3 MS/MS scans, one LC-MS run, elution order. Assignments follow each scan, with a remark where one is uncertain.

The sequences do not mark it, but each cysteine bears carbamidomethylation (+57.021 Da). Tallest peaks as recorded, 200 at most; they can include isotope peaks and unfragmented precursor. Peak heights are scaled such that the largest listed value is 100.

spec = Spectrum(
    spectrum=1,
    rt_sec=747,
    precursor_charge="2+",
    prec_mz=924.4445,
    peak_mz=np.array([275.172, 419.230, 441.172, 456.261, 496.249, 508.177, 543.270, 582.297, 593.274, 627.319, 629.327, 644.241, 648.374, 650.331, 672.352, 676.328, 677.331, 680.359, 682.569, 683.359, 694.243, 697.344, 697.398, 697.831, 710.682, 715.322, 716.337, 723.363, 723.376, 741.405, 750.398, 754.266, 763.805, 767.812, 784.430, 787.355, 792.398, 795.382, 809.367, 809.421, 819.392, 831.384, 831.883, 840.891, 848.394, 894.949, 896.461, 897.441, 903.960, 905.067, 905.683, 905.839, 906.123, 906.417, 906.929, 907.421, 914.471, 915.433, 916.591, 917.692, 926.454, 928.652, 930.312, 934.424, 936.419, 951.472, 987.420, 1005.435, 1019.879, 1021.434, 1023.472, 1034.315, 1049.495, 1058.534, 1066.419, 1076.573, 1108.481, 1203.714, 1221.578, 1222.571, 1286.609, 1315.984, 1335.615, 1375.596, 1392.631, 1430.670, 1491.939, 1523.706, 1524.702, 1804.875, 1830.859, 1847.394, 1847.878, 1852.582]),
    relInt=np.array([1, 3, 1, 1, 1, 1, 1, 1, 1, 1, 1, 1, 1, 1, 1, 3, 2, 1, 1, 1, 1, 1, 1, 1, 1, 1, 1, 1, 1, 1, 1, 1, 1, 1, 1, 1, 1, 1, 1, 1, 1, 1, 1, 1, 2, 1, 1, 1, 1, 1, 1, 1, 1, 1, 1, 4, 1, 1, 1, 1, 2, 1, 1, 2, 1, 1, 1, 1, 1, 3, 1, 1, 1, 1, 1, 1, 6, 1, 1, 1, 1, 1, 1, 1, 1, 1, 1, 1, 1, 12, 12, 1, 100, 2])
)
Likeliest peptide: LGRQ(deam)GNLSSSGNQEGSQK
Probability: 0.80
Observed mass: 1846.874 Da
Fragment matches: y2 275.172, y4 419.230, b4 456.261, b5-NH3 496.249, b6 627.319, y6 676.328, y6 13C 677.331, b7-NH3 723.376, b16^2 787.355, b8-H2O 809.421, b9-H2O 896.461, b9-NH3 897.441, b9 914.471, precursor-H2O^2 915.433, y9 934.424, b11 1058.534, y11 1108.481, y12 1221.578, y12 13C 1222.571, y13 1335.615, y14-NH3 1375.596, y14 1392.631, precursor 1847.878

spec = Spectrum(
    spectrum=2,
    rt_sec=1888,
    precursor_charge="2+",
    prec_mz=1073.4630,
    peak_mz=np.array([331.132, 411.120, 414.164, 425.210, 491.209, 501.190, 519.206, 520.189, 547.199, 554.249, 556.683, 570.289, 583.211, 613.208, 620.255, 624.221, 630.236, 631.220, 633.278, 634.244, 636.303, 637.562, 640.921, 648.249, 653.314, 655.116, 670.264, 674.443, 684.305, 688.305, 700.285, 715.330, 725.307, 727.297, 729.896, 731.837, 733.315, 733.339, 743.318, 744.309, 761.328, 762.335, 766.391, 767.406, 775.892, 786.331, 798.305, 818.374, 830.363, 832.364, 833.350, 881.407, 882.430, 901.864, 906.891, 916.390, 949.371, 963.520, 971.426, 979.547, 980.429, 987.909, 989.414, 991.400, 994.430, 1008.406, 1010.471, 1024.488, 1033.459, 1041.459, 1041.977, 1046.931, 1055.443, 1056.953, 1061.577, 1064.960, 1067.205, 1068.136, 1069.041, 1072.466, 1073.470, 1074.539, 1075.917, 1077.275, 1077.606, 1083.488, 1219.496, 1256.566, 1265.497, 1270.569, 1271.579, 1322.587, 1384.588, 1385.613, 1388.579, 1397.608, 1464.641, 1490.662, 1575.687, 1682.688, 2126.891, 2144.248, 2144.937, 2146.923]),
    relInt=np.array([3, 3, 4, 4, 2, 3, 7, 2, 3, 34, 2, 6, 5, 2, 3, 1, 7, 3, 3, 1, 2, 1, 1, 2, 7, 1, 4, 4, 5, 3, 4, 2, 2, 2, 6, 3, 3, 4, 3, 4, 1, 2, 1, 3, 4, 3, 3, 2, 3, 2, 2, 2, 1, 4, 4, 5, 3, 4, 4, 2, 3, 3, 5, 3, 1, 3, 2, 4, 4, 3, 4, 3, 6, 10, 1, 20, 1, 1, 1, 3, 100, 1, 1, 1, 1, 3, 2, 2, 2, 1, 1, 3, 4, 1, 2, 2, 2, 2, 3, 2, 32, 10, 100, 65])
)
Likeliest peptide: TSQN(deam)SELNNM(ox)Q(deam)DLVEDYK
Probability: 0.40
Other possibilities: TSQ(deam)NSELNNM(ox)Q(deam)DLVEDYK - 0.30; TSQ(deam)NSELNNM(ox)QDLVEDYK picked at isotope +1 - 0.15; TSQN(deam)SELN(deam)NM(ox)QDLVEDYK - 0.05
Observed mass: 2144.911 Da
Fragment matches (first sequence): b4-H2O 414.164, y3 425.210, a5 491.209, b5-H2O 501.190, b5 519.206, y4 554.249, a6 620.255, b6-H2O 630.236, b6-NH3 631.220, b6 648.249, y5 653.314, y11-H2O^2 684.305, a7 733.339, b7-H2O 743.318, b7-NH3 744.309, b7 761.328, y6 766.391, y15-NH3^2 906.891, b9-H2O 971.426, b9 989.414, y8 1010.471, precursor-CH4SO^2 1041.459, precursor-NH3^2 1064.960, b11 1265.497, y11 1385.613

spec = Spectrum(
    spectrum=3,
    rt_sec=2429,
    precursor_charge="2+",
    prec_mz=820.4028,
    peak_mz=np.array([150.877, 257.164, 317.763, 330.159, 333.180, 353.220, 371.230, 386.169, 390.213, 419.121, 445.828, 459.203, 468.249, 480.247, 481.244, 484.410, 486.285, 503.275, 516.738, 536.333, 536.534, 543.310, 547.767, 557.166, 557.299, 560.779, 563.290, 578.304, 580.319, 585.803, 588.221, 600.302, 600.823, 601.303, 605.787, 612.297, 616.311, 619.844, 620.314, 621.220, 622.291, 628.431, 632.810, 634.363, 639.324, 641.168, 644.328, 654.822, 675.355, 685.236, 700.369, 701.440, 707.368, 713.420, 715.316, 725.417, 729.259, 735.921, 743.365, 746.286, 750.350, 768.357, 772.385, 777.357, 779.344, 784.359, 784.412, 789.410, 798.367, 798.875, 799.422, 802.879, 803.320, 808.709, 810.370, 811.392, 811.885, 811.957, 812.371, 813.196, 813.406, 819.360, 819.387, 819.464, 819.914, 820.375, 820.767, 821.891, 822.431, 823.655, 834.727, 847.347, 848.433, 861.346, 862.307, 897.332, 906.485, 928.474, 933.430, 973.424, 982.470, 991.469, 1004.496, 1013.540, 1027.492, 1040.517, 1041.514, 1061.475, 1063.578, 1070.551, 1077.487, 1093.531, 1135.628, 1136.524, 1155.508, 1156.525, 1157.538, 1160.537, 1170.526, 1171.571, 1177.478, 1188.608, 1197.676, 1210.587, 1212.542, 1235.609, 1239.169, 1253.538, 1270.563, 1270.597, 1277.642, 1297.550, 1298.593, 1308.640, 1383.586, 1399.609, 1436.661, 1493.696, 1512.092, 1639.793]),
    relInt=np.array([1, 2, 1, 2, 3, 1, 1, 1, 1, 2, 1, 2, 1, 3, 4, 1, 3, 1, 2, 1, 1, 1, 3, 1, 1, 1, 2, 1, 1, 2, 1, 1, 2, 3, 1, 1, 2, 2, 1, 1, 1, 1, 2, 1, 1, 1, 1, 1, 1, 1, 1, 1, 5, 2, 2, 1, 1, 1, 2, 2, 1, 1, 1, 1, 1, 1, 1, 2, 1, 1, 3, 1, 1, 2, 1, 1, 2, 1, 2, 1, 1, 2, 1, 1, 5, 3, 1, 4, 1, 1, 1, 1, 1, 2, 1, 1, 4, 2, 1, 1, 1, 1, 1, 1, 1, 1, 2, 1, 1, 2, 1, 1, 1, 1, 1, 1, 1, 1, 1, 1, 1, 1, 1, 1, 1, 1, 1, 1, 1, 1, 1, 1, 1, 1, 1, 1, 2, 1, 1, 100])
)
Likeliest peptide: KLENN(deam)DFAGAVFEGK
Probability: 0.35
Other possibilities: KLEN(deam)NDFAGAVFEGK - 0.35
Same sequence; the site is what is uncertain.
Observed mass: 1638.791 Da
Fragment matches (first sequence): y3 333.180, b3-H2O 353.220, b3 371.230, b4-NH3 468.249, y4 480.247, b5 600.302, y7 707.368, b6 715.316, precursor-H2O^2 811.392, precursor-NH3^2 811.885, b8 933.430, b9-NH3 973.424, y10 1040.517, b10 1061.475, y11 1155.508, b11 1160.537, b13 1436.661, b14 1493.696, precursor 1639.793

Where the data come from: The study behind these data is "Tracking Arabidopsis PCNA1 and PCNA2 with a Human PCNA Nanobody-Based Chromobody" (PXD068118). Species of origin: Arabidopsis thaliana. Conditions of this sample: material: flower buds; genotype: pPCNA1-PCNA1-TagRFP expressing; treatment: pull-down with RFP-Trap; extract: formaldehyde cross-linked RFP-Trap immunoprecipitate. Digestion: trypsin. Run on timsTOF Pro 2.